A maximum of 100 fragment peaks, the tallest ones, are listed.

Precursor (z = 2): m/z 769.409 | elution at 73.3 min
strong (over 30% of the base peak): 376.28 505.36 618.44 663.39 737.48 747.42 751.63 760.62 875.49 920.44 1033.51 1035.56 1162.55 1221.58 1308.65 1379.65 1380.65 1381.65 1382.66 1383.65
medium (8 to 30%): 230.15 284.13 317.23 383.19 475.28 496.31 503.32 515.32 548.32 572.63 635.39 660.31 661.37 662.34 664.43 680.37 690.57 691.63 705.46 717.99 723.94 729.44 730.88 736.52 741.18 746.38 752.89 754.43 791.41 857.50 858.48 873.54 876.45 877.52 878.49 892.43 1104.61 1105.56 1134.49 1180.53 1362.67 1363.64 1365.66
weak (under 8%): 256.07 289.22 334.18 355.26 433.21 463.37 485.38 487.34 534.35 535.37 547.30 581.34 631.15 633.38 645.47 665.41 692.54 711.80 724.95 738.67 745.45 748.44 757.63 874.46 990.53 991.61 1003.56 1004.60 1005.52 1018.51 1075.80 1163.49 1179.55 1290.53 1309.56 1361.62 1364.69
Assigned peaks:
- 376.28: y1
- 505.36: y2
- 618.44: y3
- 747.42: y4
- 875.49: y5
- 1035.56: y6
- 1221.58: y7
- 317.23: b1
- 503.32: b2
- 663.39: b3
- 791.41: b4
- 920.44: b5
- 1033.51: b6
- 1162.55: b7
- 487.34: y2-H2O
- 729.44: y4-H2O
- 857.50: y5-H2O
- 858.48: y5-NH3
- 1018.51: y6-NH3
- 485.38: b2-H2O
- 289.22: a1
- 475.28: a2
- 635.39: a3
- 892.43: a5
- 760.62: parent-H2O^2
- 664.43: b3+i
- 748.44: y4+i
- 876.45: y5+i
- 1163.49: b7+i
Call: [+229.1629]-SWC[+57.0215]QELEK[+229.1629], almost certain
Chemical formula: C62[13C]8H110N14[15N]2O20S
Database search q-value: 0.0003
Protein: Centrosome-associated protein CEP250 (CEP250, Q9BV73)
Position in protein: 68-75
Species: Homo sapiens
Measured neutral mass: 1536.803 Da
Stretches of unproven order: none

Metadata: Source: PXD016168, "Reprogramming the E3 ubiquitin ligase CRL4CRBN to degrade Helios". Derived from Homo sapiens. Conditions of this sample: run type: fraction series; strain: Jurkat; material: cells; health: T-cell acute lymphoblastic leukemia cell line; time: 4 hours; tmt channels: vehicle (DMSO) x3, ALV1 1 µM, ALV2 1 µM; fraction: 4. The sample was digested using trypsin. Fragmentation was carried out by CID, with Orbitrap Fusion Lumos as the instrument. Fragment tolerance: 0.5 m/z.